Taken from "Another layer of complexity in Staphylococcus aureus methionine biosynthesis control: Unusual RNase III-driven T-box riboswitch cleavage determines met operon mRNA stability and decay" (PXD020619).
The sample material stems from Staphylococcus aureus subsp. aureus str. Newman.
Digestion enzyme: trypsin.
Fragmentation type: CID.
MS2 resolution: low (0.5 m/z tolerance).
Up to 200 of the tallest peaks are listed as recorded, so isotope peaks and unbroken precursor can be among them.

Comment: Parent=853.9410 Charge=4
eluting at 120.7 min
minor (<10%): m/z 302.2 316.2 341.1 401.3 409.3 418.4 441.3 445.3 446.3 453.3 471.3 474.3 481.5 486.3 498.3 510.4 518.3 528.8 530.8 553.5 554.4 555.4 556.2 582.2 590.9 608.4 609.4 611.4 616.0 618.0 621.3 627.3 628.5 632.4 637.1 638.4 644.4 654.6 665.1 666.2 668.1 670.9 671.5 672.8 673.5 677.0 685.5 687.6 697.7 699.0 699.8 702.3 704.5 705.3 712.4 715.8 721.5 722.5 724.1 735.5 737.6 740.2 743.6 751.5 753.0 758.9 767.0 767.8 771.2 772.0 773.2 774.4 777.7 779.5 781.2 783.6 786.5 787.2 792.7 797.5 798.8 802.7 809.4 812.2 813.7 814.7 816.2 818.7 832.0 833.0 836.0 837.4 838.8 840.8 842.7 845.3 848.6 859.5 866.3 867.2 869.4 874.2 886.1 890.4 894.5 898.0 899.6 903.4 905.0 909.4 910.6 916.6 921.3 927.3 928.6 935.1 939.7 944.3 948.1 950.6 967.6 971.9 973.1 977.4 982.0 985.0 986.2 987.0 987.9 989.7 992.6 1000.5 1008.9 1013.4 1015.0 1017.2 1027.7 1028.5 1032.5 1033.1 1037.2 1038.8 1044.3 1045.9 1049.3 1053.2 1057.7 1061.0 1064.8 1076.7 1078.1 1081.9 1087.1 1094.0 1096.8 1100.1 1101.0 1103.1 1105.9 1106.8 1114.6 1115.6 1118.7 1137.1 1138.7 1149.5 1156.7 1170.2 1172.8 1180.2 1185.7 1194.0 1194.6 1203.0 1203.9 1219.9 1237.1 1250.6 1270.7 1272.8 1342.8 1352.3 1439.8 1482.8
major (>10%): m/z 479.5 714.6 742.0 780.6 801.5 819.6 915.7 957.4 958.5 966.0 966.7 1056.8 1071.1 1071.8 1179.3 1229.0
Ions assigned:
* 479.5 = y8 2+
* 1056.8 = y9 +V
* 1272.8 = y11 +SE
* 1482.8 = y13 +PL
* 742.0 = y13 2+
* 801.5 = b16 2+
* 915.7 = b18 2+ +EV
* 1071.1 = b21 2+ +TPL
* 714.6 = b21 3+
* 1179.3 = b23 2+ +SE
* 1229.0 = b24 2+ +V
* 819.6 = b24 3+
* 813.7 = b8 or b24-H2O 3+
* 957.4 = y8 or b19-H2O 2+
* 966.0 = b19 2+ or b28 3+
* 1015.0 = b20 2+ or b29 3+
* 1057.7 = y9 iso1
Interpretation: SATSELSHIVHAPLTGEVTPLSEVPDQVFSEK(+8.01) (strong, 90%)
Mods: a heavy SILAC label on K32
Molecular formula: C144[13C]6H238N36[15N]2O52
Precursor mass error: +1.7 ppm
Intensity explained: 47%
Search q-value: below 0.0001
Order not shown by the fragments: S1-G16, E17-V18, P20-L21, S22-E23, P25-K32